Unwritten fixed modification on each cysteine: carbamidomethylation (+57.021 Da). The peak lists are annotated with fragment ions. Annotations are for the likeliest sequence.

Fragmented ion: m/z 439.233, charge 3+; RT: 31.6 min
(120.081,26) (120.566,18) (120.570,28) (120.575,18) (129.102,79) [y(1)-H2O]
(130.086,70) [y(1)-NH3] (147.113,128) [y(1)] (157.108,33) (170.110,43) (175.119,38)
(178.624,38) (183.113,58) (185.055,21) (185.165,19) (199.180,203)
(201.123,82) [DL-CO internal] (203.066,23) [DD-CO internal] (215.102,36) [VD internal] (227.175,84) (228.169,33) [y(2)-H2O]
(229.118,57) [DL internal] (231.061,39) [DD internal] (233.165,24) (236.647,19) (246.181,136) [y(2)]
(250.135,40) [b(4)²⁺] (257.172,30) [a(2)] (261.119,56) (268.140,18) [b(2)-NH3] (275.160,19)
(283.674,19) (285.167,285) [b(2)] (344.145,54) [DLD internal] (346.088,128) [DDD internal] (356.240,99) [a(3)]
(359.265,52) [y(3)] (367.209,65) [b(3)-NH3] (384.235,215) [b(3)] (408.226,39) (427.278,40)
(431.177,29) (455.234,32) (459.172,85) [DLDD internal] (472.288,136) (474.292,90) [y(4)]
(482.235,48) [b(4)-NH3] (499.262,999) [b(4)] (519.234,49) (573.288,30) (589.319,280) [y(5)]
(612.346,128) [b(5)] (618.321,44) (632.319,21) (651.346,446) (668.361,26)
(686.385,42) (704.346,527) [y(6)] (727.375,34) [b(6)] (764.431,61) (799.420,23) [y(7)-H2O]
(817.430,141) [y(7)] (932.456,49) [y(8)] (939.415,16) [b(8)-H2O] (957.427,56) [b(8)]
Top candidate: RQVDLDDDIVK
Estimated confidence: 0.99
Other candidates: none
Chemical formula: C55H94N16O21
Cleavages seen: 9 of 10
Protein's organism: Caenorhabditis elegans
Measured neutral mass: 1314.677 Da
Cleavage: one end was not made by the enzyme

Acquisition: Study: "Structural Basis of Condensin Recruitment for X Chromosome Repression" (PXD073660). The sample analysed here came from Caenorhabditis elegans. Conditions of this sample: treatment: BS3 cross-linking; dose: 0.5 mM BS3; extract: in-gel trypsin digest of cross-linked bands. The proteins were cleaved with trypsin. The data come from Orbitrap Ascend.